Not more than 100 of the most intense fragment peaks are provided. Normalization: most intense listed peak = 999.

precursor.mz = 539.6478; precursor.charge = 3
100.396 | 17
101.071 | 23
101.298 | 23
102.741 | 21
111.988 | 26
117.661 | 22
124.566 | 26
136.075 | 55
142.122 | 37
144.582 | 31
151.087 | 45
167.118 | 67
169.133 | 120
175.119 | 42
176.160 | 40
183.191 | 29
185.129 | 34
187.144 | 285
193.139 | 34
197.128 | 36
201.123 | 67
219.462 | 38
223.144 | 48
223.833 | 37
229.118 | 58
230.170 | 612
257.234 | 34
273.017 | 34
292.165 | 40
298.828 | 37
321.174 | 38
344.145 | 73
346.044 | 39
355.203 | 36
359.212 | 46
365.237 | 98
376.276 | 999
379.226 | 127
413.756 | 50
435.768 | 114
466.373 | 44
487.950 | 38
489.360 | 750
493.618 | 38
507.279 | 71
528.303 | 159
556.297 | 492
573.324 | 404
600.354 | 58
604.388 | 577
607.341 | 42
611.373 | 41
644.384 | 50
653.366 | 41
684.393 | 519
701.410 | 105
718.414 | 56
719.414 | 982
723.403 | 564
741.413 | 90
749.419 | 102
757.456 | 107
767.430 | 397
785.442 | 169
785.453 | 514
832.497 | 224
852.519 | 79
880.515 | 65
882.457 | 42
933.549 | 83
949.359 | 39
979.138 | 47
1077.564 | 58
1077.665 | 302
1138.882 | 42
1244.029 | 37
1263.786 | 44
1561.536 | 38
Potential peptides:
1. YYK[TMT6plex]TIDDLK[TMT6plex] 0.99
Mods: a TMT 6/10/11-plex tag on K3 and a TMT 6/10/11-plex tag on K9 | Elemental formula: C70[13C]8H123N13[15N]2O21 | Mass error: -0.7 ppm | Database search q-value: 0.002 | From protein: Keratin, type I cytoskeletal 10 (KRT10, P13645) | Organism: Homo sapiens | Measured neutral mass: 1615.922 Da
Annotation: immonium Y (136.075), int. ID-CO (201.123), int. ID (229.118), tag ion (230.170), int. IDD (344.145), y1 (376.276), y2 (489.360), b6(2+) (507.279), y3 (604.388), b3 (684.393), y4-H2O (701.410), y4 (719.414), b4-H2O (767.430), b4 (785.442), y5 (832.497), b5-H2O (880.515), y6 (933.549)

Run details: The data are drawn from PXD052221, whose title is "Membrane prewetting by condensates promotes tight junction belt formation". This sample is of Canis lupus familiaris origin. The sample: strain: MDCK-II. The protease used was trypsin. The measurements were made on Orbitrap Fusion Lumos.